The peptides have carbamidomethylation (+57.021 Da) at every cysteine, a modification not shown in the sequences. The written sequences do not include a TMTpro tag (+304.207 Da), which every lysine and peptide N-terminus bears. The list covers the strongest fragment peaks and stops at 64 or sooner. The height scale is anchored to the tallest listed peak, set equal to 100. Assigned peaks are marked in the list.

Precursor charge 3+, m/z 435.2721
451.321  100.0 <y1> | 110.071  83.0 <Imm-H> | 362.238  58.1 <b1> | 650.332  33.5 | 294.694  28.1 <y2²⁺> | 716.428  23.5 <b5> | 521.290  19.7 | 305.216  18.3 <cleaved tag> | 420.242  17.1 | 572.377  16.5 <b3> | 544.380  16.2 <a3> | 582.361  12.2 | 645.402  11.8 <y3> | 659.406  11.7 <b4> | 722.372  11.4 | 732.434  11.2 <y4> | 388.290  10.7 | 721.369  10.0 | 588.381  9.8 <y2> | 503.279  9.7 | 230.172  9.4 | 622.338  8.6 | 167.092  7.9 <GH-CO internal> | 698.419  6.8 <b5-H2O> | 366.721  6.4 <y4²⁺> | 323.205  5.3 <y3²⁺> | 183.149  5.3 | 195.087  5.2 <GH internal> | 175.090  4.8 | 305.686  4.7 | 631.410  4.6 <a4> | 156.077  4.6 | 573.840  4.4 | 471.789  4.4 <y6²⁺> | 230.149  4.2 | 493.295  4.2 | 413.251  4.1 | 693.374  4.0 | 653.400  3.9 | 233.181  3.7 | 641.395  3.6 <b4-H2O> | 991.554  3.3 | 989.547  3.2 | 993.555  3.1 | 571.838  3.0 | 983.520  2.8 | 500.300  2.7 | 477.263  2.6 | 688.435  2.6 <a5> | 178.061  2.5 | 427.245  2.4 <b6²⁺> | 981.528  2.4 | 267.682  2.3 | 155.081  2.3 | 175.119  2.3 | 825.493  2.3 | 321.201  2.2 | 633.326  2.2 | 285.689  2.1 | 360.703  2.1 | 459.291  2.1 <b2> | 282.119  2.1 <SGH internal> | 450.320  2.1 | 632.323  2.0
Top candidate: GPLSGHK 99%
Modifications: only the fixed ones | Elemental formula: C46[13C]14H100N12[15N]4O15 | Monoisotopic mass: 1302.7905 Da | Error: +3.0 ppm | Backbone bonds with an ion: 6 of 6 | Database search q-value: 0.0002 | Organism: Homo sapiens | Residues whose order the peaks leave open: none

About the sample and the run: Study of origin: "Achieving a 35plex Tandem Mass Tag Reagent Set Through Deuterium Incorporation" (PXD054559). The biological material was derived from Homo sapiens. Recorded for this sample: material: cells. Digest: trypsin. Precursors were fragmented using HCD.